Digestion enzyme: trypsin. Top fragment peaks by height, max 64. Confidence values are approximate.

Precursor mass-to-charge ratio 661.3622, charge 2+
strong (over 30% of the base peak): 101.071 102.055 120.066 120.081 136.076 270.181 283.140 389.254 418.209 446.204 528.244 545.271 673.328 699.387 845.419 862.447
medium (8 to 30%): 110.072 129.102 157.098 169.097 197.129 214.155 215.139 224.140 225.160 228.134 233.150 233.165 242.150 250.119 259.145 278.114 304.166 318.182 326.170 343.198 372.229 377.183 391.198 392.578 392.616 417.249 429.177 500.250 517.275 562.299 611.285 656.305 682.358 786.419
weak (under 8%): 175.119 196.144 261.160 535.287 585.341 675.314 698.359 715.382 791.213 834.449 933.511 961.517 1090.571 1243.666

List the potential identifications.
VGLFPANYVQLT (0.99)

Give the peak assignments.
101.071 -> Imm-Q | 102.055 -> y1-H2O | 120.066 -> y1 | 120.081 -> Imm-F | 129.102 -> a2 | 136.076 -> Imm-Y | 157.098 -> b2 | 169.097 -> internal PA | 214.155 -> internal QL-CO | 215.139 -> y2-H2O | 228.134 -> internal VQ | 233.150 -> y2 | 233.165 -> internal LF-CO | 242.150 -> internal QL | 250.119 -> internal NY-CO | 261.160 -> internal LF | 270.181 -> b3 | 278.114 -> internal NY | 283.140 -> internal PAN | 318.182 -> internal GLF | 343.198 -> y3-H2O | 377.183 -> internal NYV | 389.254 -> a4 | 391.198 -> internal YVQ | 417.249 -> b4 | 446.204 -> internal PANY | 545.271 -> internal PANYV | 585.341 -> b6 | 673.328 -> internal PANYVQ | 682.358 -> b7-NH3 | 699.387 -> b7 | 834.449 -> a8 | 845.419 -> b8-NH3 | 862.447 -> b8 | 961.517 -> b9